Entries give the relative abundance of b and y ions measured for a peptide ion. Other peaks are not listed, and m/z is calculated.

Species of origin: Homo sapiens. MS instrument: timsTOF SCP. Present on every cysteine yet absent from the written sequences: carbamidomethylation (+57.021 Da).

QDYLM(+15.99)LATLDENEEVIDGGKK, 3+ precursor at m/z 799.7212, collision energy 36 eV
520.240,88 b4
544.783,77 y10²⁺
617.362,79 y6
667.276,71 b5
716.430,73 y7
723.360,100 y13²⁺
780.360,61 b6
809.402,97 y15²⁺
996.004,100 y18²⁺
1135.049,100 y20²⁺
1217.601,59 y11

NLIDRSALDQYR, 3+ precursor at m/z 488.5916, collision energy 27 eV
338.182,24 y2
341.218,23 b3
466.241,19 y3
504.765,30 y8²⁺
562.278,34 y9²⁺
581.268,32 y4
618.820,100 y10²⁺
675.362,31 y11²⁺
694.352,17 y5
765.389,25 y6
770.416,23 b7
852.421,20 y7

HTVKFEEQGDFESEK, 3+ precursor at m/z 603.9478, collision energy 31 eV
276.155,66 y2
338.182,38 b3
363.187,45 y3
371.698,13 b6²⁺
436.219,47 b7²⁺
466.277,49 b4
492.230,56 y4
500.248,82 b8²⁺
534.728,56 y9²⁺
586.273,62 b10²⁺
613.346,41 b5
639.298,27 y5
659.807,36 b11²⁺
736.831,30 y12²⁺
742.388,69 b6
754.325,34 y6
786.365,47 y13²⁺
811.347,100 y7
832.365,52 b14²⁺
836.889,56 y14²⁺
939.405,22 y8

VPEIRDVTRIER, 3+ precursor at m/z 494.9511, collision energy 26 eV
287.177,75 y4²⁺
326.171,52 b3
387.235,100 y6²⁺
417.246,60 y3
439.255,54 b4
444.749,94 y7²⁺
595.356,35 b5
643.862,54 y10²⁺
692.389,70 y11²⁺
710.383,54 b6